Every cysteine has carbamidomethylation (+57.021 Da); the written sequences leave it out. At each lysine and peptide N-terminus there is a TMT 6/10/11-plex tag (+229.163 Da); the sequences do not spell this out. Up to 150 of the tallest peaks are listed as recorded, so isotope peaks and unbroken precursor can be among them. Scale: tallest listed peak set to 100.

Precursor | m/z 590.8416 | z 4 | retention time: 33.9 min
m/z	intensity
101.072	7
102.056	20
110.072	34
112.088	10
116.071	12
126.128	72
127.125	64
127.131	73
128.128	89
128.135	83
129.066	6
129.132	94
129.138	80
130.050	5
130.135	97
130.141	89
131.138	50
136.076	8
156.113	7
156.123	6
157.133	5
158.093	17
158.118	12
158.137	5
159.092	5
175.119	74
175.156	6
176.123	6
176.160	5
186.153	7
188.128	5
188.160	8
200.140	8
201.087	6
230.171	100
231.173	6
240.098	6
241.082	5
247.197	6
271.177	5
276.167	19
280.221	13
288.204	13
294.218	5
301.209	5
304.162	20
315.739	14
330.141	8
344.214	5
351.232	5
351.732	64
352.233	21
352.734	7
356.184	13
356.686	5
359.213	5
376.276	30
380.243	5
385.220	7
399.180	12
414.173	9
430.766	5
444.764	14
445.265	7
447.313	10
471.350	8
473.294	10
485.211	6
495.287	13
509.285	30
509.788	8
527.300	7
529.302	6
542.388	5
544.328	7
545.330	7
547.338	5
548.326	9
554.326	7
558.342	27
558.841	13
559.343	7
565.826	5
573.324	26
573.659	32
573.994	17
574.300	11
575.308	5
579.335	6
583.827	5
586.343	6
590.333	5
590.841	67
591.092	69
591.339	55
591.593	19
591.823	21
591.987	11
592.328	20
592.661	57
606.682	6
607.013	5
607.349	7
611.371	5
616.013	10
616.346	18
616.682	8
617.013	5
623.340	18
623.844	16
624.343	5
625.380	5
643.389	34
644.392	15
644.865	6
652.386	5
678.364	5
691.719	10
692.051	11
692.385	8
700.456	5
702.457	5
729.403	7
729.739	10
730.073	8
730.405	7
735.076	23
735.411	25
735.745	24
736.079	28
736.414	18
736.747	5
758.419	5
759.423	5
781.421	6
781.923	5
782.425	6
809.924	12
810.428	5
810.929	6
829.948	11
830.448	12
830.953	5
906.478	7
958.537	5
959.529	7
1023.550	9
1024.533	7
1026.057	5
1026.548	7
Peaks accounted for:
175.12	y1
288.20	y2
643.39	y5
758.42	y6
558.34	y7++
829.95	y12++
294.22	b1++
702.46	b2
351.73	b2++
380.24	b3++
444.76	b4++
509.29	b5++
565.83	b6++
623.34	b7++
573.32	b9+++
616.01	b10+++
691.72	b12+++
158.09	y1-NH3
271.18	y2-NH3
385.22	y3-NH3
586.34	p-H2O++++
590.84	p++++
101.07	imm Q
102.06	imm E
112.09	imm R-NH3
230.17	intact tag
126.13	reporter ion
127.13	reporter ion
127.13	reporter ion
128.13	reporter ion
128.14	reporter ion
129.13	reporter ion
129.14	reporter ion
130.14	reporter ion
130.14	reporter ion
131.14	reporter ion
176.12	y1 M+1
231.17	intact tag M+1
352.23	b2++ M+1
352.73	b2++ M+2
445.27	b4++ M+1
509.79	b5++ M+1
558.84	y7++ M+1
559.34	y7++ M+2
573.66	b9+++ M+1
573.99	b9+++ M+2
591.09	p++++ M+1
591.34	p++++ M+2
591.59	p++++ M+3
616.35	b10+++ M+1
616.68	b10+++ M+2
617.01	b10+++ M+3
623.84	b7++ M+1
624.34	b7++ M+2
644.39	y5 M+1
692.05	b12+++ M+1
692.39	b12+++ M+2
759.42	y6 M+1
830.45	y12++ M+1
830.95	y12++ M+2
Candidate: KDGEEIDKN[+0.9840]QINIR (confidence 0.98)
PTMs: deamidation on N9
Calculated mass: 2359.3316 Da
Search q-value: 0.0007
Measured neutral mass: 2359.337 Da
Order not fixed by the main ion series: I11-N12

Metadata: The sample is from Mus musculus. Conditions of this sample: strain: C57BL/6 background; material: tibialis anterior muscle; health: mixed: healthy and Duchenne muscular dystrophy models; time: 16 weeks of age; multiplexed genotypes: wild type, mdx, mdx52 (3 mice each); fraction: IEF fraction 45. The digestion used trypsin. Fragmentation was carried out by HCD, with Q Exactive as the instrument.